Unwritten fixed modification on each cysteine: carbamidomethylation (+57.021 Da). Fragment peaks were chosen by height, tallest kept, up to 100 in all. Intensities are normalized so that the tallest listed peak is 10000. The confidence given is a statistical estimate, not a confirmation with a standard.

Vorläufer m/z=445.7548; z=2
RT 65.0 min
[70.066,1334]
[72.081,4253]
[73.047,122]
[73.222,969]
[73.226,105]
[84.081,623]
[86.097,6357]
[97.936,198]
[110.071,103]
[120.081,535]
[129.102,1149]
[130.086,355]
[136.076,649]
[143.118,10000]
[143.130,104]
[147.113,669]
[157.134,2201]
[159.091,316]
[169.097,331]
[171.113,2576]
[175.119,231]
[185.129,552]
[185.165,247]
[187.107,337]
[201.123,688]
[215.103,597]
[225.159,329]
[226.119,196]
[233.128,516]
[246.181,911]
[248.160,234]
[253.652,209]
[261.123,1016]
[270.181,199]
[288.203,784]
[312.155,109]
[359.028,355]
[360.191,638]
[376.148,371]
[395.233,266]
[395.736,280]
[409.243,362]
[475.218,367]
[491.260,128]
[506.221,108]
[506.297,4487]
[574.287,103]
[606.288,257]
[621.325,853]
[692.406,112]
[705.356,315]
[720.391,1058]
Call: GLVDPYVK
Chance of being right: 0.99
Formula: C42H67N9O12; Calculated monoisotopic mass: 889.4909 Da; Matched intensity: 80%; Protein: C2 domain-containing protein (NEMVEDRAFT_v1g98802, A7RZG6); Position in protein: 202-209; Taxon: Nematostella vectensis; Measured neutral mass: 889.495 Da
Peak identities: 147.113 is y1, 246.181 is y2, 409.243 is y3, 506.297 is y4, 253.652 is y4^2+, 621.325 is y5, 720.391 is y6, 171.113 is b2, 270.181 is b3, 129.102 is y1-H2O, 130.086 is y1-NH3, 143.118 is a2, 187.107 is internal VD-CO, 215.103 is internal VD, 233.128 is internal PY-CO, 261.123 is internal PY, 312.155 is internal VDP, 360.191 is internal PYV, 376.148 is internal DPY, 475.218 is internal VDPY, 70.066 is P immonium, 72.081 is V immonium, 84.081 is K-NH3 immonium, 86.097 is L/I immonium, 136.076 is Y immonium

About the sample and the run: The material is from Nematostella vectensis. Enzyme used for proteolysis: trypsin. The peptide ions were fragmented by HCD; the mass spectrometer was Q Exactive.